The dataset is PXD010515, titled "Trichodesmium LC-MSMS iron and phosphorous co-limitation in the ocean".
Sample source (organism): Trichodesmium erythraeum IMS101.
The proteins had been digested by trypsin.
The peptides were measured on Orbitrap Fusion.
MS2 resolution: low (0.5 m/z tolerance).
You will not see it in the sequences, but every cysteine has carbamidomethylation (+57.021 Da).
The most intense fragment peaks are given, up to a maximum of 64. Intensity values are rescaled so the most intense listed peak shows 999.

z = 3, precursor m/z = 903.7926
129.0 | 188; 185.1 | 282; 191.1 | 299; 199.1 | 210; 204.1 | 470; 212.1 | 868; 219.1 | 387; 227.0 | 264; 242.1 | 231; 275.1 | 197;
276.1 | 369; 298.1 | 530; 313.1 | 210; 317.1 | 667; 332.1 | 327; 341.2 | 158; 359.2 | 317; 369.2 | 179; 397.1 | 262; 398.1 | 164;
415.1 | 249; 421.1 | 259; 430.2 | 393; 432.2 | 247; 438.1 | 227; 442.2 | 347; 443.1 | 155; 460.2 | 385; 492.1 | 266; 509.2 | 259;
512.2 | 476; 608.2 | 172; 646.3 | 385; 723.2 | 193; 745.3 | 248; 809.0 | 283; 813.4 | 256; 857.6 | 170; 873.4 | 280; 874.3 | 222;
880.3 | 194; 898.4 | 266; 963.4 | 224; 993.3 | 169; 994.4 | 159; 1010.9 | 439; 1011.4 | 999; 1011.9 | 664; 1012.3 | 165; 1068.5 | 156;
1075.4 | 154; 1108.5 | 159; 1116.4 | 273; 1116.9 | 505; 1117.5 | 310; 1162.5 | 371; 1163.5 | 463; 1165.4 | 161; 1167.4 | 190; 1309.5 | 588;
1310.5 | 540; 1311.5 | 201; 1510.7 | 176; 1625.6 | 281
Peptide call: FAGTTPNPEAVDSLFSSDKVTDILGK
Estimated probability: 99%
Molecular formula: C120H189N29O42 | Monoisotopic mass: 2708.3545 Da | Mass error: +0.5 ppm | Species: Trichodesmium erythraeum | Order not fixed by the main ion series: F1-A2, P6-N7, P8-L14, S17-D18, T21-D22, G25-K26
Identified fragments: 1011.4 y19(2+) | 317.1 y3 | 1309.5 y12 | 1310.5 y12 13C | 1116.9 y21(2+) | 204.1 y2 | 430.2 y4 | 219.1 b2 | 460.2 b5-H2O | 646.3 y6 | 1162.5 y11 | 276.1 b3 | 359.2 b4-H2O | 191.1 a2 | 809.0 b16-H2O(2+) | 873.4 y8 | 898.4 b9-NH3 or y17(2+) | 745.3 y7 | 1167.4 y22(2+) | 129.0 y1-H2O | 1068.5 b11-NH3 or y20(2+) | 1075.4 y10